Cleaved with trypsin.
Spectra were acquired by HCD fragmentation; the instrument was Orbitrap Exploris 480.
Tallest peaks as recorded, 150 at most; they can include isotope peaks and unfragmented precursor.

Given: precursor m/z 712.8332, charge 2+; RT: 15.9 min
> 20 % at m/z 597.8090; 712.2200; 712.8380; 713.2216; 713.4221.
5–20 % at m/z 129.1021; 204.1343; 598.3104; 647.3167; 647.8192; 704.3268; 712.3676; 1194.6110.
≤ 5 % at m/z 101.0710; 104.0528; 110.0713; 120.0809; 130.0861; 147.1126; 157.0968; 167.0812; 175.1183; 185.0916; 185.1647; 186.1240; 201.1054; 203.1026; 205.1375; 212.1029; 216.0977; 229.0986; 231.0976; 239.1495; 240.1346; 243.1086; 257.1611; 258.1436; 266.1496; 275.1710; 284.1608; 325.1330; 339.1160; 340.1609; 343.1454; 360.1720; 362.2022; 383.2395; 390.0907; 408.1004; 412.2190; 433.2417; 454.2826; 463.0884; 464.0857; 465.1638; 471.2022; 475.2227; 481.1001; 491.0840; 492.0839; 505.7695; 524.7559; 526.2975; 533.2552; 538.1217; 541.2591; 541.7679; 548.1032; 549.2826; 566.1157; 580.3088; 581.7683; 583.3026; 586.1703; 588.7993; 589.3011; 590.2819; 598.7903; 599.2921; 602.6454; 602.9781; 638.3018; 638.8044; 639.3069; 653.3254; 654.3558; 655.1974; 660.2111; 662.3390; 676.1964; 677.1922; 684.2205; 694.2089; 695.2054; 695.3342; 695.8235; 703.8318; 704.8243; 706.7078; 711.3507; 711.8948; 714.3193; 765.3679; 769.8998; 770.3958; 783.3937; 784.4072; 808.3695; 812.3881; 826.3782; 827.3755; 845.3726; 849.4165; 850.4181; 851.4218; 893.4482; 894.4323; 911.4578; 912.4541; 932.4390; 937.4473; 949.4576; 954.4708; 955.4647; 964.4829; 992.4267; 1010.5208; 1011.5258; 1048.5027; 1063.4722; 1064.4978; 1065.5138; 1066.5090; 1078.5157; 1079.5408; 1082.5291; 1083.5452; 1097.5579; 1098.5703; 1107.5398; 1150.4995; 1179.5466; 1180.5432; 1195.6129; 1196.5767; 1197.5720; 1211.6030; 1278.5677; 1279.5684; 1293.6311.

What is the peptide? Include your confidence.
MPNQKDMFASQK
Est. probability: 90%

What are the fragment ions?
imm. Q at 101.0710, imm. M at 104.0528, imm. F at 120.0809, y1-H2O at 129.1021, y1-NH3 at 130.0861, y1 at 147.1126, a2 at 201.1054, b2 at 229.0986, y2-H2O at 257.1611, y2-NH3 at 258.1436, y2 at 275.1710, b3-H2O at 325.1330, int. PNQ at 340.1609, b3 at 343.1454, y3 at 362.2022, y4 at 433.2417, b4 at 471.2022, y9-NH3++ at 533.2552, y9++ at 541.7679, y5 at 580.3088, y10-NH3++ at 590.2819, y10++ at 598.7903, y10++ iso1 at 599.2921, y11-NH3++ at 638.8044, y11-NH3++ iso1 at 639.3069, y11++ at 647.3167, y11++ iso1 at 647.8192, prec-H2O++ at 703.8318, prec-NH3++ at 704.3268, prec-NH3++ iso1 at 704.8243, prec++ at 712.8380, int. PNQKDM at 714.3193, y7-H2O at 808.3695, y7 at 826.3782, y7 iso1 at 827.3755, b7 at 845.3726, y8-NH3 at 937.4473, y8 at 954.4708, b8 at 992.4267, b9 at 1063.4722, y9-NH3 at 1065.5138, y9-NH3 iso1 at 1066.5090, y9 at 1082.5291, b10 at 1150.4995, y10-NH3 at 1179.5466, y10-NH3 iso1 at 1180.5432, y10 at 1196.5767, y10 iso1 at 1197.5720, b11 at 1278.5677, b11 iso1 at 1279.5684, y11 at 1293.6311
Another precursor seems to contribute: TEPSVQEAEAHVK (2+, m/z 712.85): b2 at 231.0976, y3 at 383.2395, y6 at 654.3558, y8 at 911.4578, y9 at 1010.5208, y10 at 1097.5579, y11 at 1194.6110